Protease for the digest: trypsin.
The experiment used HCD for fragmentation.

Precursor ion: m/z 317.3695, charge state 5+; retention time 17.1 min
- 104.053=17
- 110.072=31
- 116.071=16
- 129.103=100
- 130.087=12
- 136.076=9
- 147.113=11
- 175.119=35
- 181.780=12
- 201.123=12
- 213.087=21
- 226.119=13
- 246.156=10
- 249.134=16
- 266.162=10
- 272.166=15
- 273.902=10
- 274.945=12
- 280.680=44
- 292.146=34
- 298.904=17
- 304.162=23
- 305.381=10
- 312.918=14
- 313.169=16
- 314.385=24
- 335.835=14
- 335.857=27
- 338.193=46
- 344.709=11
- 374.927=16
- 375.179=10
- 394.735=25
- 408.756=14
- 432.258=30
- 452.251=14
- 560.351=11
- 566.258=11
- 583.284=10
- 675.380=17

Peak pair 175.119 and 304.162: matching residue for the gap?
The gap equals 129.043 and corresponds to glutamate (E), which has a residue mass of 129.043.

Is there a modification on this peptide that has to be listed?
No reportable modification.

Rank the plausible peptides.
KHTTDPDIDKKER - very high, 99%

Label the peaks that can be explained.
m/z 175.12: y1
m/z 304.16: y2
m/z 432.26: y3
m/z 560.35: y4
m/z 280.68: y4++
m/z 675.38: y5
m/z 338.19: y5++
m/z 394.74: y6++
m/z 452.25: y7++
m/z 266.16: b2
m/z 583.28: b5
m/z 292.15: b5++
m/z 272.17: y4-NH3++
m/z 249.13: b2-NH3
m/z 226.12: b4-NH3++
m/z 566.26: b5-NH3
m/z 213.09: DP internal
m/z 110.07: Imm-H